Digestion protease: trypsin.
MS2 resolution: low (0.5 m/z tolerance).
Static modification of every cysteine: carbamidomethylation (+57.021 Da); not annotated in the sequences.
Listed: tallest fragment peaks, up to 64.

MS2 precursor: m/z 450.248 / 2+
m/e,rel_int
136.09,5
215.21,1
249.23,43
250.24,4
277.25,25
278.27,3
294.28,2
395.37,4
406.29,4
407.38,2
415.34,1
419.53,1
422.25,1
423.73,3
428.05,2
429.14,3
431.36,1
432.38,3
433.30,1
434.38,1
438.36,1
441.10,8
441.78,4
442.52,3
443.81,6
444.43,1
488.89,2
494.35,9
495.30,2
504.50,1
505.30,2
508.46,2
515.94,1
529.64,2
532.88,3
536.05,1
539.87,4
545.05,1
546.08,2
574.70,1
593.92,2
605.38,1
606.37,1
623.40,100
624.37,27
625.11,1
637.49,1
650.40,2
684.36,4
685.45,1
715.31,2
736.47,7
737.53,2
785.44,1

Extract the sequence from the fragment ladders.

A precursor at m/z 450.248 with charge 2+ means a neutral mass of 898.481 Da.

y ions, from the C-terminus, starting at water plus a proton (19.018):
y2 294.28: +275.26 = a gap, perhaps C(+57.02) + D, or F + K/Q, or K/Q + M(+15.99)
y3 395.37: +101.09 = T
y4 494.35: +98.98 = V
y5 623.40: +129.05 = E
y6 736.47: +113.07 = L/I
Gap between the last y ion and the whole peptide (MH+): 163.02 = Y

b series read N-terminus first; origin at a proton (1.007):
b2 277.25: +276.24 = a gap, perhaps E + F, or E + M(+15.99), or L/I + Y
b3 406.29: +129.04 = E
b4 505.30: +99.01 = V
MH+ less water exceeds the last b ion by 376.18, corresponding to a gap that this step does not resolve

These singly charged ions give only part of the sequence: YLEVT[275.26]. Mass does not tell L from I, so L stands for either.

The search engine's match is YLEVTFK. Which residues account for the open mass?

FK accounts for the 275.26 gap (calc. 275.163).
The whole peptide comes to 898.480 Da, against 898.481 measured.

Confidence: near certain, 99%
Fragment matches:
| m/z | ion |
|---|---|
| 249.23 | a2 |
| 277.25 | b2 |
| 294.28 | y2 |
| 395.37 | y3 |
| 406.29 | b3 |
| 494.35 | y4 |
| 495.30 | y4 M+1 |
| 505.30 | b4 |
| 623.40 | y5 |
| 624.37 | y5 M+1 |
| 736.47 | y6 |
| 737.53 | y6 M+1 |